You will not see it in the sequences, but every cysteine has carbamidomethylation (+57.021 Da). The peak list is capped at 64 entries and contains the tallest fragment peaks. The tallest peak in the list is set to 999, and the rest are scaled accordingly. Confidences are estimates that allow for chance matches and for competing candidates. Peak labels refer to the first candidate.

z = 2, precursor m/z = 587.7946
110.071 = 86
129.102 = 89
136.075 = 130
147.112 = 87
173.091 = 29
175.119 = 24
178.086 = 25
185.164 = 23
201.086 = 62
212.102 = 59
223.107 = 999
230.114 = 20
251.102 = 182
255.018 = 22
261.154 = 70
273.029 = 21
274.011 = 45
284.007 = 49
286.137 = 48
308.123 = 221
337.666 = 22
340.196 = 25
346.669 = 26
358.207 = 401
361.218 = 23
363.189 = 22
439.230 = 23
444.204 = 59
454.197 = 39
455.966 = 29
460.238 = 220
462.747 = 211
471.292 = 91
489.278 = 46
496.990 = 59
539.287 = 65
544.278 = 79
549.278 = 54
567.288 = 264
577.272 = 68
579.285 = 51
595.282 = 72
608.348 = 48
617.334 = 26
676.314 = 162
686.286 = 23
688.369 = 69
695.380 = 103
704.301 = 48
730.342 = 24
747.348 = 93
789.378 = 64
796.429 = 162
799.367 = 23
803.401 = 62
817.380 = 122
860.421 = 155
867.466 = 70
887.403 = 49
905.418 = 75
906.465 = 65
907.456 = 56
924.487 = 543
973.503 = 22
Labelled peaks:
| m/z | ion |
|---|---|
| 147.11 | y1 |
| 261.15 | y2 |
| 358.21 | y3 |
| 471.29 | y4 |
| 608.35 | y5 |
| 695.38 | y6 |
| 796.43 | y7 |
| 867.47 | y8 |
| 924.49 | y9 |
| 462.75 | y9^2 |
| 544.28 | y10^2 |
| 251.10 | b2 |
| 308.12 | b3 |
| 704.30 | b7 |
| 817.38 | b8 |
| 129.10 | y1-H2O |
| 340.20 | y3-H2O |
| 907.46 | y9-NH3 |
| 686.29 | b7-H2O |
| 799.37 | b8-H2O |
| 223.11 | a2 |
| 579.29 | precursor-NH3^2 |
| 173.09 | int AT |
| 212.10 | int PN |
| 230.11 | int GAT |
| 439.23 | int TSHL |
| 110.07 | imm H |
| 136.08 | imm Y |
Possible identities:
1. SYGATSHLPNK (0.99)
Calculated mass: 1173.5778 Da
Bonds covered: 10 of 10
Protein's organism: Homo sapiens
Residues whose order the peaks leave open: none

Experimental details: Species of origin: Homo sapiens. Which fragmentation method? HCD.